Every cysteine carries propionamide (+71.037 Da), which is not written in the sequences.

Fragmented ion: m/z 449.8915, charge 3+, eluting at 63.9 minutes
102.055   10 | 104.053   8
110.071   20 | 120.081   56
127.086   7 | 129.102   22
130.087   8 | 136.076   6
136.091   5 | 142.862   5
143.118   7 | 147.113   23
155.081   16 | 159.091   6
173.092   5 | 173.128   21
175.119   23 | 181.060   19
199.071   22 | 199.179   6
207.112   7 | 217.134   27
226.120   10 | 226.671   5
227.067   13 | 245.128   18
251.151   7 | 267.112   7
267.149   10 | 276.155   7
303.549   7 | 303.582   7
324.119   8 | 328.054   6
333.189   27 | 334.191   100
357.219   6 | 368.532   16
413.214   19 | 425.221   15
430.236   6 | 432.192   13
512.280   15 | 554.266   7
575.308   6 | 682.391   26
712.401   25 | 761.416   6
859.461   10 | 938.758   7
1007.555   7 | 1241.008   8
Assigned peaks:
imm. F 120.08
y6 712.40
y1 147.11
y1-H2O 129.10
imm. H 110.07
y3 413.21
y9+++ 368.53
y4 512.28
b2-H2O 227.07
y7 859.46
a1 102.06
b3-H2O 324.12
y1-NH3 130.09
y3++ 207.11
y2 276.16
y7++ 430.24
Possible sequences: {"EDPFFSLVHEK": "confident, 99%"}
PTMs: none; Chemical formula: C63H90N14O19; Share of listed intensity explained: 35%; Bond coverage: 7 of 10; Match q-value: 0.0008; Source protein: FAST kinase domain-containing protein 4 (TBRG4, Q3SZK4); Protein's organism: Bos taurus; Measured neutral mass: 1346.653 Da

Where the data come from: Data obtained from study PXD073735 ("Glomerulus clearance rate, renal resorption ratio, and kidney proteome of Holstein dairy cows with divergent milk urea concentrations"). The sample is from Bos taurus. The sample: strain: German Holstein; material: kidney cortex and medulla; medium: total mixed ration, 15% crude protein. enzyme=trypsin. The mass spectrometer used for acquisition was Q Exactive HF.